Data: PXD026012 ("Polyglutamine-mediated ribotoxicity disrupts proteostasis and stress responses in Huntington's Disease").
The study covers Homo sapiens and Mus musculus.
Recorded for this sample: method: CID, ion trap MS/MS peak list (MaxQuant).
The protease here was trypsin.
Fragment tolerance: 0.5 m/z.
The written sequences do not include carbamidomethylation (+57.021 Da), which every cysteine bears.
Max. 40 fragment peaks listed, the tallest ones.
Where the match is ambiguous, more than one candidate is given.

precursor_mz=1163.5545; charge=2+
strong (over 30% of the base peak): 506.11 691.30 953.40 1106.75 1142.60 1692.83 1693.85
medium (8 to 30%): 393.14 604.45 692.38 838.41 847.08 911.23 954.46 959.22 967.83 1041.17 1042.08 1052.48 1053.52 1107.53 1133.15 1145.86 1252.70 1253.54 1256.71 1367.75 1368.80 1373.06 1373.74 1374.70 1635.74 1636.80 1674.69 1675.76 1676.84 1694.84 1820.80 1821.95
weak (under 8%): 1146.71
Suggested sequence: [Carbamyl]-AMFLQPDLDSLVDFSTNNQK - fairly confident, 90%
Elemental formula: C101H156N26O35S
Monoisotopic mass: 2325.0947 Da
Mass error: -0.1 ppm
Bond coverage: 12 of 19
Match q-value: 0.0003
Protein match: Myb-binding protein 1A (MYBBP1A, Q9BQG0)
Residues: 412-431
Protein's organism: Homo sapiens
Precursor neutral mass: 2325.094 Da
Fragment ions: 393.14: b3 | 506.11: b4 | 604.45: y5 | 691.30: y6 | 692.38: y6+i | 838.41: y7 | 847.08: y15^2 | 911.23: y16^2 | 953.40: y8 | 954.46: y8+i | 1041.17: y18^2 | 1052.48: y9 | 1053.52: y9+i | 1106.75: y19^2 | 1252.70: y11 | 1253.54: y11+i | 1256.71: b11-H2O | 1367.75: y12 | 1368.80: y12+i | 1373.74: b12 | 1374.70: b12+i | 1635.74: b14 | 1636.80: b14+i | 1674.69: y15-H2O | 1675.76: y15-NH3 | 1676.84: y15-NH3+i | 1692.83: y15 | 1693.85: y15+i | 1820.80: y16 | 1821.95: y16+i